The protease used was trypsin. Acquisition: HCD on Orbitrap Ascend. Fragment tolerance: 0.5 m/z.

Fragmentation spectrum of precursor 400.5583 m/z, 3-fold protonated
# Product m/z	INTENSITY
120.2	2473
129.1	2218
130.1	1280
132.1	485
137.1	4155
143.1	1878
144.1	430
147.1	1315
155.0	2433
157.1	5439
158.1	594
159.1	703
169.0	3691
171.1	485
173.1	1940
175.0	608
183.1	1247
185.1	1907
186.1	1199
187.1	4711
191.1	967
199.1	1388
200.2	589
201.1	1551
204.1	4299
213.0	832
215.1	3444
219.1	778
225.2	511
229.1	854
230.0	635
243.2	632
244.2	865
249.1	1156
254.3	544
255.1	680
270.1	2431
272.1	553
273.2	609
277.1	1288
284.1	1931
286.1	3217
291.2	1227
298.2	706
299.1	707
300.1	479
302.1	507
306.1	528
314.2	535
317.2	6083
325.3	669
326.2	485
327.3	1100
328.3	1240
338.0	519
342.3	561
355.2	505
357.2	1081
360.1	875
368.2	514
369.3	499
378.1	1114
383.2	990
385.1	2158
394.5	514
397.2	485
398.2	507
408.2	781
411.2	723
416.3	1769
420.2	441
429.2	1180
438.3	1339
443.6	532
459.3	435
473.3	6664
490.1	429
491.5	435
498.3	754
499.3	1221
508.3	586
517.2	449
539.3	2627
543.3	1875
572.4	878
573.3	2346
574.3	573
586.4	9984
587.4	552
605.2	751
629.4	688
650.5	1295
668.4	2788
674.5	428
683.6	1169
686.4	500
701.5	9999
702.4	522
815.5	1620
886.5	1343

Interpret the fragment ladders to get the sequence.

Precursor m/z 400.5583, charge 3+, neutral mass 1198.653 Da.

The y-ion series, read from the C-terminus, with a start of 19.018 (water plus a proton):
y ion 155.0: +136.0 = an unread stretch
y ion 291.2: +136.2 = an unread stretch
y ion 438.3: +147.1 = F
y ion 539.3: +101.0 = T
y ion 668.4: +129.1 = E
y ion 815.5: +147.1 = F
y ion 886.5: +71.0 = A
Interval from the last y ion to the full peptide (MH+): 313.2 = an unread stretch

b-ion ladder, read starting at the N-terminus, from a single proton (1.007):
b2 185.1: +184.1 = possibly A + L/I, or P + S
b3 314.2: +129.1 = E
b4 385.1: +70.9 = A

Putting the steps together: <184.1>EAFETF<136.2><136.0>. This is not a full sequence.

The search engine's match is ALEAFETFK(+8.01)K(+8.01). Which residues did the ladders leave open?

184.1 Da is AL, whose residues add up to 184.121.
136.2 Da is K(+8.01), whose residues add up to 136.109.
136.0 Da is K(+8.01), whose residues add up to 136.109.
Its calculated mass is 1198.657 Da, and the precursor gives 1198.653.

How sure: very high, 99%
Peak annotations:
157.1  a2
137.1  y1-H2O
286.1  a3
668.4  y5
539.3  y4
120.2  imm F
155.0  y1
270.1  y4++
385.1  b4
185.1  b2
815.5  y6
886.5  y7
438.3  y3
291.2  y2
357.2  a4
408.2  y6++
273.2  y2-H2O
508.3  y8++
314.2  b3